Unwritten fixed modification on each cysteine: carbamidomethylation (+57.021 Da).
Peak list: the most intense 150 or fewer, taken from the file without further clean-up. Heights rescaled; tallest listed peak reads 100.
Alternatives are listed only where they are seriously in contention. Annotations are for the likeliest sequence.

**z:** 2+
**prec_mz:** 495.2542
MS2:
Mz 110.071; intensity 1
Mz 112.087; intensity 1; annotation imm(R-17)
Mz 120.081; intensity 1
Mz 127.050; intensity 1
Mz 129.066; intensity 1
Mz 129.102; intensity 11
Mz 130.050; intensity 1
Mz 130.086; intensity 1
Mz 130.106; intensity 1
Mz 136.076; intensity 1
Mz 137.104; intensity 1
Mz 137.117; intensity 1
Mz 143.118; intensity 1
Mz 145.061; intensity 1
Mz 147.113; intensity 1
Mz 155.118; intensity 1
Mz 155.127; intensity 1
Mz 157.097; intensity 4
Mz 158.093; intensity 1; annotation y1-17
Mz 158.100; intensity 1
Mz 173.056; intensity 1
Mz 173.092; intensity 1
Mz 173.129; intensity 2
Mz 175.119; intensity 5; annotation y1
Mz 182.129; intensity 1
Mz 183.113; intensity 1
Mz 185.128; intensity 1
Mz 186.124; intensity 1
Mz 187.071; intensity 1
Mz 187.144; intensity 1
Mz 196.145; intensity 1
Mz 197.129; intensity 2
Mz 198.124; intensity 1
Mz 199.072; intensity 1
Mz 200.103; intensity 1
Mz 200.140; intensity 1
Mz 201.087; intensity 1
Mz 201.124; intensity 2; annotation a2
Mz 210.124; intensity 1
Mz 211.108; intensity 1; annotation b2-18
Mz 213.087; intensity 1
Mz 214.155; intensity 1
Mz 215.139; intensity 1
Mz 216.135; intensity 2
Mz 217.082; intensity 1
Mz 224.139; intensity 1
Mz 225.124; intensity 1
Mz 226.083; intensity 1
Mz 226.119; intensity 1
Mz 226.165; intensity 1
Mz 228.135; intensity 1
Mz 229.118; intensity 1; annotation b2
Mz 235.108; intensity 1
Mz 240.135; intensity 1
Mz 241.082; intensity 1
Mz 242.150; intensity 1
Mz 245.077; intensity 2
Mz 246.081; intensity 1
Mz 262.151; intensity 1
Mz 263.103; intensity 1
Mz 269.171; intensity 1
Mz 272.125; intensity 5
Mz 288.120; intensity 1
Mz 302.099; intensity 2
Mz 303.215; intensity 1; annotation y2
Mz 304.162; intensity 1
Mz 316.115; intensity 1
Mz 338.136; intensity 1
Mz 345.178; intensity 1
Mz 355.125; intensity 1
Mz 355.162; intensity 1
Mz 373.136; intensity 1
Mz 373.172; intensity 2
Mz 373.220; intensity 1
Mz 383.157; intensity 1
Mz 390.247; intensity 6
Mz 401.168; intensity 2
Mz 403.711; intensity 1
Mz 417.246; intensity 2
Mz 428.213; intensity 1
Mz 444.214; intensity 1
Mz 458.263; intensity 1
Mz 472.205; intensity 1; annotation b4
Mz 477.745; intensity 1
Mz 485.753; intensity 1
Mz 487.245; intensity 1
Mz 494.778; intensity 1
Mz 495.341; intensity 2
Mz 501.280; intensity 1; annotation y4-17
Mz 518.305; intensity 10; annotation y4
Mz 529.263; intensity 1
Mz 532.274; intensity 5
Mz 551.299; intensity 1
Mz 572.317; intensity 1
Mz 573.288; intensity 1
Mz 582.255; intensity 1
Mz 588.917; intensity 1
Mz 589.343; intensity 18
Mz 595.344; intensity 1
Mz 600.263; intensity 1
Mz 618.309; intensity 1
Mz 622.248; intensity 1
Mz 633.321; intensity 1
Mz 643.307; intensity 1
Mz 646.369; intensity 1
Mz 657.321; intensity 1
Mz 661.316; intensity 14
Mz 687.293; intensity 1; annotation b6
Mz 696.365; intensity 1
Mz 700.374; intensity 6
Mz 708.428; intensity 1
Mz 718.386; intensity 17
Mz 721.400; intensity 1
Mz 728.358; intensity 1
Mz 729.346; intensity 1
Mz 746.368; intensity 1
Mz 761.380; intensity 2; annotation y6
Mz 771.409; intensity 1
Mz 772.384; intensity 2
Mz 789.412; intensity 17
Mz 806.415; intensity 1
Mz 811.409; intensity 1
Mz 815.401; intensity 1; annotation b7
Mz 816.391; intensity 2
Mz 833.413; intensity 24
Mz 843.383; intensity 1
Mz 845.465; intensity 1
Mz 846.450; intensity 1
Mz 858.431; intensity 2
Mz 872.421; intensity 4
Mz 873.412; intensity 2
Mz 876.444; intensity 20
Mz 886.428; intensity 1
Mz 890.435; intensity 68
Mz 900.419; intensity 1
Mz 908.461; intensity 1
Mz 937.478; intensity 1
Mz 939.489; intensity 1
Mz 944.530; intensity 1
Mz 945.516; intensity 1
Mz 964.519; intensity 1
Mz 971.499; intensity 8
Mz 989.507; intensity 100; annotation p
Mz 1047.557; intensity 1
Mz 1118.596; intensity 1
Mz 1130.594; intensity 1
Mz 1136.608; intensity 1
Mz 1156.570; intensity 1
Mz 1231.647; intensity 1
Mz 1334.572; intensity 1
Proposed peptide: EVNETNKR
Conf.: more likely than not, 70%
Other candidates: VENETNKR (less likely, 10%)
Two adjacent residues could be the other way round.
Observed mass: 988.494 Da

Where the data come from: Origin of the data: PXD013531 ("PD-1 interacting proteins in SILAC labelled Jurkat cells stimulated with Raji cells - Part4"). Species sampled: Homo sapiens. Conditions of this sample: strain: Jurkat T cells with heavy-labelled Raji B cells; material: PD-1-OST affinity-purified complexes from cell lysate; extract: Strep-Tactin affinity purification. Peptides were produced with trypsin as the protease. Instrument of acquisition: Orbitrap Fusion Lumos. The software merged each recognised isotope cluster into one peak at charge 1.